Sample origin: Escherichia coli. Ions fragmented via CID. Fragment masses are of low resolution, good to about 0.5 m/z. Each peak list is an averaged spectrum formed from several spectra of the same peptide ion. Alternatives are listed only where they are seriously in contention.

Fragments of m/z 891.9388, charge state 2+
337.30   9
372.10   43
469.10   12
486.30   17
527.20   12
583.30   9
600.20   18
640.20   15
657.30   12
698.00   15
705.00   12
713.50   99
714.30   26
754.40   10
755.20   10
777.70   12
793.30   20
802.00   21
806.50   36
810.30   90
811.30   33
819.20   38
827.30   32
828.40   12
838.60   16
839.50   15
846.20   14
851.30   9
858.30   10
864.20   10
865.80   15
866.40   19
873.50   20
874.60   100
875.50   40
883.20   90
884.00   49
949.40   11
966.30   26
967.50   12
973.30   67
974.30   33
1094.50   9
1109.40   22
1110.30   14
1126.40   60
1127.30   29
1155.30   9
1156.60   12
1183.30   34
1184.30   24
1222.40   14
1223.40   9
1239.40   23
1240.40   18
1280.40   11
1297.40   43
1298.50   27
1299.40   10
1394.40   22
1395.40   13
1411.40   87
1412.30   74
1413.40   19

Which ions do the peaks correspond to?
- 372.10: y3 +PQK
- 486.30: y4 +N
- 600.20: y5 +N
- 810.30: y7 +PL
- 966.30: y8 +R
- 1126.40: y9 +C(cam)
- 1239.40: y10 +I
- 777.70: y12++ +EW
- 806.50: y13++ +G
- 657.30: b6
- 973.30: b8 +C(cam)R
- 1183.30: b10 +PL
- 1297.40: b11 +N
- 1411.40: b12 +N
- 469.10: y4-NH3
- 793.30: y7-NH3
- 949.40: y8-NH3
- 1109.40: y9-NH3
- 1222.40: y10-NH3
- 1280.40: b11-NH3
- 1394.40: b12-NH3
- 713.50: y11++ or y6
- 811.30: y7 isotope
- 974.30: b8 isotope
- 1110.30: y9-NH3 isotope
- 1127.30: y9 isotope
- 1184.30: b10 isotope
- 1223.40: y10-NH3 isotope
- 1240.40: y10 isotope
- 1298.50: b11 isotope
- 1395.40: b12-NH3 isotope
- 1412.30: b12 isotope

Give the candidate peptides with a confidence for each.
1) GNGEWIC(cam)RPLNNPQK, probability 0.99

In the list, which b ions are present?
b6, b8, b10, b11 and b12.

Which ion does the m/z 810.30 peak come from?
The ion y7 gives the peak at m/z 810.30; it corresponds to the last 7 residues (PLNNPQK), charge 1+.